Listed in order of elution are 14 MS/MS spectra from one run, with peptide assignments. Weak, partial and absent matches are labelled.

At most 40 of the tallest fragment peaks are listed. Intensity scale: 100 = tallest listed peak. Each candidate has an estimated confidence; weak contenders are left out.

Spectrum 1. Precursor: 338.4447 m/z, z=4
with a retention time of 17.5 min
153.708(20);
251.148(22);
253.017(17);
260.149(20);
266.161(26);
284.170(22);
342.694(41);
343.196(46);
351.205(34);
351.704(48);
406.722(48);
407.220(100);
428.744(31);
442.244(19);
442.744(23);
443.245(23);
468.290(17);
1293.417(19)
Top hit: RRLEEQAALHK (prob. 90%)
Fragment assignments:
266.161 → y2-18
284.170 → y2
342.694 → b5(2+)
406.722 → b6(2+)
442.244 → b7(2+)
468.290 → y4

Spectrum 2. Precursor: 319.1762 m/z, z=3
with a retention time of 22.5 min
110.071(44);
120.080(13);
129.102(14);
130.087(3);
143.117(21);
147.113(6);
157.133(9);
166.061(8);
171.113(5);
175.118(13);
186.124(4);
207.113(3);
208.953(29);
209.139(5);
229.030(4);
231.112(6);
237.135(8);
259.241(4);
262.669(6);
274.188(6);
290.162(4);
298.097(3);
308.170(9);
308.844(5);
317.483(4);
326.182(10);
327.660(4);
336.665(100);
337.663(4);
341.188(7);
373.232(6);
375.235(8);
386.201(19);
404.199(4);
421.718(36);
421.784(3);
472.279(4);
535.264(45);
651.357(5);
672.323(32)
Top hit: IAVHC(cam)TVR (prob. 99%)
Fragment assignments:
110.071 → immonium H
143.117 → internal-AV-28
157.133 → a2
171.113 → internal-AV
175.118 → y1
209.139 → internal-VH-28
237.135 → internal-VH
274.188 → y2
298.097 → internal-HC(cam)
308.170 → internal-AVH
327.660 → y5-18(2+)
336.665 → y5(2+)
375.235 → y3
386.201 → y6(2+)
421.718 → y7(2+)
535.264 → y4
672.323 → y5

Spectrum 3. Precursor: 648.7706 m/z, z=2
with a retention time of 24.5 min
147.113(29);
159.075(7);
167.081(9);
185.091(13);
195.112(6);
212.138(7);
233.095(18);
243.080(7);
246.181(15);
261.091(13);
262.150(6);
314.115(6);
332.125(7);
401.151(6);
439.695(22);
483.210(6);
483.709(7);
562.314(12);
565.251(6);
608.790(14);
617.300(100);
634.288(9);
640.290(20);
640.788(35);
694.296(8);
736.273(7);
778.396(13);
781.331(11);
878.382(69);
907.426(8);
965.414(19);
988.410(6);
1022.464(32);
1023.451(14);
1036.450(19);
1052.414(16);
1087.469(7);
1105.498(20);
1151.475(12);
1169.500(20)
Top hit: EMASPSESSESR (prob. 99%)
Fragment assignments:
233.095 → a2
243.080 → b2-18
261.091 → b2
262.150 → y2
314.115 → b3-18
332.125 → b3
401.151 → b4-18
439.695 → y8(2+)
483.210 → y9(2+)
483.709 → y9(2+) M+1
565.251 → y5
694.296 → y6
781.331 → y7
878.382 → y8
965.414 → y9
1036.450 → y10

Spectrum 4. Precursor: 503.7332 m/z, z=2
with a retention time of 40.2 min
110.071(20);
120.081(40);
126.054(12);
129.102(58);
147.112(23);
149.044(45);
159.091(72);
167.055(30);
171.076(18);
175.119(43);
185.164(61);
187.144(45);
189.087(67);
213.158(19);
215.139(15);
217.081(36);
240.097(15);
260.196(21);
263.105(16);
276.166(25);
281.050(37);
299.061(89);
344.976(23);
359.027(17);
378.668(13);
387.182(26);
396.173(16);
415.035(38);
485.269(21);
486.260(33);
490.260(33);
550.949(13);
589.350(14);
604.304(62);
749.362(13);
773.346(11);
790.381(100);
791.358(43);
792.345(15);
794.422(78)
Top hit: SEWNSVER (prob. 99%)
Fragment assignments:
159.091 → immonium W
175.119 → y1
189.087 → a2
217.081 → b2
387.182 → y6-17(2+)
490.260 → y4
604.304 → y5
790.381 → y6

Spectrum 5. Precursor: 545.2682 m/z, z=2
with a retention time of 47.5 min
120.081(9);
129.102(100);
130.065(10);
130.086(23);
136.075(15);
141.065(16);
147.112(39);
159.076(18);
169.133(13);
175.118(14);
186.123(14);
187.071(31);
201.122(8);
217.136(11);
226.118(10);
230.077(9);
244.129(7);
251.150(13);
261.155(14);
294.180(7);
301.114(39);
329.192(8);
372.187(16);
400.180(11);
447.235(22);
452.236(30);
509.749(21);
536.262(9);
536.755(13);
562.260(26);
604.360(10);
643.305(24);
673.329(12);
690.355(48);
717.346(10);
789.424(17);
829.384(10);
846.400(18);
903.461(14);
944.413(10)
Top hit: KSEPHYSNK (prob. 90%)
Fragment assignments:
129.102 → y1-18
130.086 → y1-17
136.075 → immonium Y
147.112 → y1
244.129 → y2-17
261.155 → y2
536.262 → precursor-18(2+)
536.755 → precursor-17(2+)
562.260 → b5-17
829.384 → b7
944.413 → y8-17

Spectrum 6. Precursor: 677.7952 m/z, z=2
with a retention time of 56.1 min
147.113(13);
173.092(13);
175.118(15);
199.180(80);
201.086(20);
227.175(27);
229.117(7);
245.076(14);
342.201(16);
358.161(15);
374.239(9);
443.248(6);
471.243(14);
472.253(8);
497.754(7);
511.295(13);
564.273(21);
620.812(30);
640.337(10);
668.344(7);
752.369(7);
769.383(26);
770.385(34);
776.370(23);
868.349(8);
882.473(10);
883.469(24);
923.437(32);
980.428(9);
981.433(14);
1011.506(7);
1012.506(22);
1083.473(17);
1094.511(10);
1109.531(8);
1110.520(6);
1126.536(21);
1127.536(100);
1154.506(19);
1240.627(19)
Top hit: AEAC(cam)FVNC(cam)VER (prob. 99%)
Fragment assignments:
173.092 → a2
175.118 → y1
201.086 → b2
776.370 → y6
923.437 → y7
1083.473 → y8
1154.506 → y9
Probable second peptide in the scan: ILDEIEEHNIK (2+), giving y1 147.113, b2 227.175, b3 342.201, y3 374.239, b4 471.243, y4 511.295, y5 640.337, y6 769.383, y8 1011.506, y9 1126.536

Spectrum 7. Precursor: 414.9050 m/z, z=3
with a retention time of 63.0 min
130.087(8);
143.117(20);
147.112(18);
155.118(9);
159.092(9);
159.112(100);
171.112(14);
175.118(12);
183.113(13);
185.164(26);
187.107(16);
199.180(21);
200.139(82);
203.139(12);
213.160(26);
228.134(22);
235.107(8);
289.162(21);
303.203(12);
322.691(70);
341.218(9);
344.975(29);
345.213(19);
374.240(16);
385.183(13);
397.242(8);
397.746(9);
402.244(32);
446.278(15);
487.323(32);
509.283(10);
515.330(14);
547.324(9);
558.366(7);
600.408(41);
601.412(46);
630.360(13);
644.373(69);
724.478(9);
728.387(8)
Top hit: LKEEIDLLNR (prob. 90%)
Fragment assignments:
175.118 → y1
289.162 → y2
402.244 → y3
515.330 → y4
630.360 → y5
728.387 → b6
Probable second peptide in the scan: NLILAGVK (2+), giving y1 147.112, b2 228.134, y3 303.203, b3 341.218, y4 374.240, y5 487.323, y6 600.408

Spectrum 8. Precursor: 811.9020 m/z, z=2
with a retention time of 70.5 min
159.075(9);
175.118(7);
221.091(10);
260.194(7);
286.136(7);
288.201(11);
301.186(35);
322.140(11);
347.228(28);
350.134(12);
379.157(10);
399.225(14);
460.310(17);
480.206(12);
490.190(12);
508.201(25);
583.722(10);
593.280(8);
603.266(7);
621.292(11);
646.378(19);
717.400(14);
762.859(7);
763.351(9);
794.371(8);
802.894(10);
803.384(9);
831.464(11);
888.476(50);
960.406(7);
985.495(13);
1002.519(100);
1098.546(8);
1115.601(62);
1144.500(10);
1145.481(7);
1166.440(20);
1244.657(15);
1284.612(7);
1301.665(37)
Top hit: TGYGEINGNAGEISLK (prob. 99%)
Fragment assignments:
159.075 → b2
221.091 → internal-GY
260.194 → y2
322.140 → b3
347.228 → y3
350.134 → internal-YGE
379.157 → b4
460.310 → y4
480.206 → a5
490.190 → b5-18
508.201 → b5
603.266 → b6-18
621.292 → b6
646.378 → y6
717.400 → y7
802.894 → precursor-18(2+)
803.384 → precursor-17(2+)
831.464 → y8
888.476 → y9
960.406 → b10-17
985.495 → y10-17
1002.519 → y10
1115.601 → y11
1145.481 → b12-18
1244.657 → y12
1301.665 → y13

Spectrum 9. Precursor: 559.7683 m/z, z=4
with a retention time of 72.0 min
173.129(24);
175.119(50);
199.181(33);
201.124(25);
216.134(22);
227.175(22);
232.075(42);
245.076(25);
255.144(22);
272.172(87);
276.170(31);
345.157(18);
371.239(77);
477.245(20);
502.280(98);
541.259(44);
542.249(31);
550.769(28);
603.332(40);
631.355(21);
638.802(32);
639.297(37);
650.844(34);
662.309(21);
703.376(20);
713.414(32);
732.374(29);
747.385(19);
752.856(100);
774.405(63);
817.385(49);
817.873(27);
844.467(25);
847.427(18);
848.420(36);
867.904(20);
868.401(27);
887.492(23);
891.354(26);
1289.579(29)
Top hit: SKGENQDFRVDLDETMVPR (prob. 90%)
Fragment assignments:
175.119 → y1
216.134 → b2
245.076 → internal-DE
255.144 → b3-18
272.172 → y2
371.239 → y3
502.280 → y4
603.332 → y5
638.802 → b11(2+)
732.374 → y6
752.856 → b13(2+)
817.385 → b14(2+)
867.904 → b15(2+)
868.401 → b15(2+) M+1

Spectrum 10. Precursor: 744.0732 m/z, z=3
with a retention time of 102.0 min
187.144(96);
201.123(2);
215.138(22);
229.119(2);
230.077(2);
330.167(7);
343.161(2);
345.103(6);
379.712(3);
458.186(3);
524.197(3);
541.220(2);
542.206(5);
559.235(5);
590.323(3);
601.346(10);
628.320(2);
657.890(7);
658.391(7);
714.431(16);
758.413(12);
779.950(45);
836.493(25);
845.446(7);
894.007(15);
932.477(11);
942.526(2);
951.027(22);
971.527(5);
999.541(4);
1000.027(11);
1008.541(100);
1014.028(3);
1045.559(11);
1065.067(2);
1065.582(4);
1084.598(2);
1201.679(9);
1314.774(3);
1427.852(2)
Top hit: TLDNDIMLIKLASP(ox)VTLNSR (prob. 99%)
Fragment assignments:
187.144 → a2
201.123 → internal-VT
215.138 → b2
229.119 → internal-LD
230.077 → internal-DN
330.167 → b3
343.161 → internal-LDN
345.103 → internal-DND
458.186 → internal-LDND
541.220 → b5-18
542.206 → b5-17
559.235 → b5
590.323 → y5
601.346 → y11(2+)
657.890 → y12(2+)
658.391 → y12(2+) M+1
714.431 → y13(2+)
779.950 → y14(2+)
836.493 → y15(2+)
894.007 → y16(2+)
951.027 → y17(2+)
999.541 → y18-18(2+)
1000.027 → y18-17(2+)
1008.541 → y18(2+)
1201.679 → y11
1314.774 → y12
1427.852 → y13

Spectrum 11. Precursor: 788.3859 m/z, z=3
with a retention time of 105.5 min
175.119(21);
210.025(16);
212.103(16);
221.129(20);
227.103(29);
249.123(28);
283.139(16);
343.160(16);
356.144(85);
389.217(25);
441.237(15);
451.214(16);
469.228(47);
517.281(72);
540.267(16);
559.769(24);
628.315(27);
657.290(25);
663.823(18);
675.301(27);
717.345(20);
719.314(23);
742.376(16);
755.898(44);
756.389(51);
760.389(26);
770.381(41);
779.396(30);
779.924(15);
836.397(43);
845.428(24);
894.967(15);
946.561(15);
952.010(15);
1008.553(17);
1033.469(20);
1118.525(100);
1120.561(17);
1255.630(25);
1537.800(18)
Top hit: QAAGNYNLSNVLPNAPDMAQFK (prob. 60%)
Fragment assignments:
559.769 → y10(2+)
719.314 → b7
836.397 → y7
1033.469 → b10
1118.525 → y10

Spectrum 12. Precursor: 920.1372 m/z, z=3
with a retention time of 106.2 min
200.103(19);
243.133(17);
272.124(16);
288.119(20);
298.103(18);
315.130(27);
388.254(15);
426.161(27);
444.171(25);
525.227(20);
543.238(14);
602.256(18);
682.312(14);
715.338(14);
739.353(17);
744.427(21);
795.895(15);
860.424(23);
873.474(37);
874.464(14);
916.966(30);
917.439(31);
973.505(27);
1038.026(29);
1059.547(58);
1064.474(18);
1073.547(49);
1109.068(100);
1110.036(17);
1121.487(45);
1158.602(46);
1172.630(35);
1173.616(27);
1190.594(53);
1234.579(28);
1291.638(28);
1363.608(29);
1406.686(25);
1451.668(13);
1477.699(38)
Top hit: YKPIVLTDDQVDQALWEEQVLQK (prob. 90%)
Fragment assignments:
388.254 → y3
744.427 → y6
873.474 → y7
1059.547 → y8
1172.630 → y9
1173.616 → b10

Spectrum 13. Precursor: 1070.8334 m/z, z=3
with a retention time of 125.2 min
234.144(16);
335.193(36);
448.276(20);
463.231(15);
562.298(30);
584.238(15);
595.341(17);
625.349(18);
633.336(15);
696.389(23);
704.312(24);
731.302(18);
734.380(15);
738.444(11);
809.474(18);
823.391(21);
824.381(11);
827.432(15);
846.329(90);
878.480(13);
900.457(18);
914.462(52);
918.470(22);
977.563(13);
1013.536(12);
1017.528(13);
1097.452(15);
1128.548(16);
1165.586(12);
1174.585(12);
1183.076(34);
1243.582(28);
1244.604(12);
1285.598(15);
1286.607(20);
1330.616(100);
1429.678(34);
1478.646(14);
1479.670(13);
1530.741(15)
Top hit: FGYSEFDPPGPNVATTTVSDDVSMTFITSK (prob. 99%)
Fragment assignments:
234.144 → y2
335.193 → y3
448.276 → y4
463.231 → internal-PPGPN
562.298 → internal-PPGPNV
584.238 → b5
595.341 → y5
696.389 → y6
731.302 → b6
827.432 → y7
846.329 → b7
914.462 → y8
1013.536 → y9
1097.452 → b10
1128.548 → y10
1174.585 → y23-17(2+)
1183.076 → y23(2+)
1243.582 → y11
1330.616 → y12
1429.678 → y13
1478.646 → b14
1530.741 → y14

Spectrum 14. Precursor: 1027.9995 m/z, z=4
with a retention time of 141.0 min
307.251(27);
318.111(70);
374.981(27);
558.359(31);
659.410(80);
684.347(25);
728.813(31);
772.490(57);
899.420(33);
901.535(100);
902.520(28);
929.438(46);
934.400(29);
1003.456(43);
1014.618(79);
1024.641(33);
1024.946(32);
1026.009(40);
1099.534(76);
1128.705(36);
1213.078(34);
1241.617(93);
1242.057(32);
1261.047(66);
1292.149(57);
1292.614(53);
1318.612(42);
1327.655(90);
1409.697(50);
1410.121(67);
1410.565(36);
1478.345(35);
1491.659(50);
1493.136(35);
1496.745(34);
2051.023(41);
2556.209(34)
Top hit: DVLGMQHEEM(ox)AQAFEEWNKTELDSFLIEITANILK (prob. 40%); alternatively DVLGM(ox)QHEEMAQAFEEWNKTELDSFLIEITANILK (prob. 20%)
Fragment assignments, taking the likeliest candidate:
558.359 → y5
659.410 → y6
728.813 → b13(2+)
772.490 → y7
901.535 → y8
1014.618 → y9
1491.659 → b25(2+)

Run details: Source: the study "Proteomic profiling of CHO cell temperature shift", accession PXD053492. The sample was sourced from Cricetulus griseus. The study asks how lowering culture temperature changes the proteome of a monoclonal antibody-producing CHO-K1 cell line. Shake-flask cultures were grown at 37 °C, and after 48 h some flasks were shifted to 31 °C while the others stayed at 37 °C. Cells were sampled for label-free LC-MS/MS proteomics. Sample conditions: strain: CHO-K1 (monoclonal antibody producing); material: cells; medium: SFM-II; treatment: 37 °C (no shift). Digest: trypsin. Fragmentation: HCD; instrument: Orbitrap Eclipse.